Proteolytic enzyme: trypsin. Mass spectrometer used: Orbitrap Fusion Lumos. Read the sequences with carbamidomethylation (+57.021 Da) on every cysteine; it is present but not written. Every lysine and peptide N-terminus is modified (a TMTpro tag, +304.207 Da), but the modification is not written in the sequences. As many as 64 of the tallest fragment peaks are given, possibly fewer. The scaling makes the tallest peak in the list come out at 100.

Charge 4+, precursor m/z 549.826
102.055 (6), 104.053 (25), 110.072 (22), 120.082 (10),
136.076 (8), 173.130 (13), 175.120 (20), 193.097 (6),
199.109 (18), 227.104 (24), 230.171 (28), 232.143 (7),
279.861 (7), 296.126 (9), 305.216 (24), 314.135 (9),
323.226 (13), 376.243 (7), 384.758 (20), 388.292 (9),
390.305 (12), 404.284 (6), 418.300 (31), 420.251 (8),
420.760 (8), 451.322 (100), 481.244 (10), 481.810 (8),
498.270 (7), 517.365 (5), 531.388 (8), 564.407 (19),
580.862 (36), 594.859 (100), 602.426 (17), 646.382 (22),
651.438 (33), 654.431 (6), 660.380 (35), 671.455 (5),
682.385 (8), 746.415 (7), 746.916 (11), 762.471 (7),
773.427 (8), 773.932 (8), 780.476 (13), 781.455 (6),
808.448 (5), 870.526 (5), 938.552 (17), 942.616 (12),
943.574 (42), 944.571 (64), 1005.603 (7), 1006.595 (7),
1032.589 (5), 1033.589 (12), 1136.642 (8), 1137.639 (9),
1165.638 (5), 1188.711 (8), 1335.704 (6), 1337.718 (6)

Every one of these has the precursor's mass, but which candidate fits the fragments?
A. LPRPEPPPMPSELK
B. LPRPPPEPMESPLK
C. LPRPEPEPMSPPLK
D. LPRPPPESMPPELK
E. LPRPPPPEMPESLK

It's E: LPRPPPPEMPESLK.

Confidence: 99%
Peaks accounted for:
- b8^2, 594.859
- y1, 451.322
- b9^2, 660.380
- y3, 651.438
- b1, 418.300
- M immonium, 104.053
- int(PE), 227.104
- intact tag, 305.216
- b4^2, 384.758
- y2, 564.407
- int(PE-CO), 199.109
- y4, 780.476
- a1, 390.305
- int(PES-H2O), 296.126
- int(PES), 314.135
- b11^2 M+1, 773.932
- b8, 1188.711
- b6^2, 481.810
- b11^2, 773.427
- y4-H2O, 762.471
- b4-NH3^2, 376.243
- b3-NH3, 654.431
- E immonium, 102.055
- b3, 671.455